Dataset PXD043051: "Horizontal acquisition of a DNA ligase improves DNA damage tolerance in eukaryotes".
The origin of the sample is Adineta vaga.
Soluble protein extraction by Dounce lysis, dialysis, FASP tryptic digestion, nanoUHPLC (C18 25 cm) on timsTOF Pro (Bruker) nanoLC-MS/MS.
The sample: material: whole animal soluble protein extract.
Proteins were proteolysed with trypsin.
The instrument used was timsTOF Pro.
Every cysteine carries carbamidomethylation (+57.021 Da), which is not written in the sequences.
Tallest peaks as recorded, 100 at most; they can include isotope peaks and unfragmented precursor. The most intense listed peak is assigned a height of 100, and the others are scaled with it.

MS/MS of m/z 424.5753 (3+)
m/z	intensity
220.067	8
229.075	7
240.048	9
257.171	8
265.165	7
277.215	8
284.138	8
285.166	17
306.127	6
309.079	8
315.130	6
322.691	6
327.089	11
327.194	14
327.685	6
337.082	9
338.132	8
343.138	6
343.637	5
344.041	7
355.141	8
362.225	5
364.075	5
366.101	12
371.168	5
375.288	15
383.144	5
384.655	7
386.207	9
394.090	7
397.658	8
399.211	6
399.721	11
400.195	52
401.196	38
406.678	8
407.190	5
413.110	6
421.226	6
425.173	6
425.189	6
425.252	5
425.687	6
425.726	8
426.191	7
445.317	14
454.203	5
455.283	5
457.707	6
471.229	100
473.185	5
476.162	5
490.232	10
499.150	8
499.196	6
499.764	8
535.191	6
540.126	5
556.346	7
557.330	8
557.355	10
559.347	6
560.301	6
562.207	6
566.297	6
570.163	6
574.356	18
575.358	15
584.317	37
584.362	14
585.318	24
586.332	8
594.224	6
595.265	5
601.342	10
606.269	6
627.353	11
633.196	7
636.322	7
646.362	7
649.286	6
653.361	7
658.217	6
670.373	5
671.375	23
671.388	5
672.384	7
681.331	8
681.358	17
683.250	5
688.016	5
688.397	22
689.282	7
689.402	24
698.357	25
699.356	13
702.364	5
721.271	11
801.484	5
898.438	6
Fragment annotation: 445.317 is y4, 574.356 is y5 +E, 688.397 is y6 +N, 801.484 is y7 +L, 285.166 is b2 +RQ, 400.195 is b3 +D, 471.229 is b4 +A, 584.317 is b5 +L, 698.357 is b6 +N, 898.438 is b8 +EA, 556.346 is y5-H2O, 557.330 is y5-NH3, 671.375 is y6-NH3, 454.203 is b4-NH3, 566.297 is b5-H2O, 681.331 is b6-NH3, 257.171 is a2, 315.130 is QDA internal, 585.318 is b5 isotope, 672.384 is y6-NH3 isotope, 699.356 is b6 isotope
Best candidate: RQDALNEAVKK (firm)
Molecular formula: C53H94N18O18
Calculated monoisotopic mass: 1270.6993 Da
Precursor error: +3.7 ppm
Matched intensity: 39%
Protein match: Uncharacterized protein (BJG266_LOCUS20704, A0A815T6B6)
Protein positions: 40-50
Measured neutral mass: 1270.704 Da
Residues the ladder does not order: R1-Q2, V9-K11